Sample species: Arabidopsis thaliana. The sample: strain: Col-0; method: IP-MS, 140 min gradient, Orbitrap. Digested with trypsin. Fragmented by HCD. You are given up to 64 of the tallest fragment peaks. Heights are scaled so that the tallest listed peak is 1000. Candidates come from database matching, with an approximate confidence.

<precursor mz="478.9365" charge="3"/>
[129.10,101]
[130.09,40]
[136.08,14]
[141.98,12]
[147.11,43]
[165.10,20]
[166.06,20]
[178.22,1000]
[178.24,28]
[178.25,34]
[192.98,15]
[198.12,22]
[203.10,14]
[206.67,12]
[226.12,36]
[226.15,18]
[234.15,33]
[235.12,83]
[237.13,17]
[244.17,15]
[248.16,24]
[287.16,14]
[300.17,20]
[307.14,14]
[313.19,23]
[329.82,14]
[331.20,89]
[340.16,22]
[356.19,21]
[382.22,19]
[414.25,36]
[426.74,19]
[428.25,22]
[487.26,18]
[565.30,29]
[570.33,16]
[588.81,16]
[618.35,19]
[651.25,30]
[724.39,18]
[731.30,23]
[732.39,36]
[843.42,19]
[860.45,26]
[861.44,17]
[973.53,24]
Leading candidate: KPHVHVATPHPSK (prob. 0.99)
PTMs: none; Precursor error: -1.0 ppm; Bonds covered: 7 of 12; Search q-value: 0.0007
Interpreted peaks:
y1: 147.11
y2: 234.15
y3: 331.20
y5: 565.30
y9: 973.53
y9^2: 487.26
b2: 226.15
b5^2: 300.17
y1-18: 129.10
y1-17: 130.09
y3-18: 313.19
y4-17^2: 226.12
b8-18^2: 426.74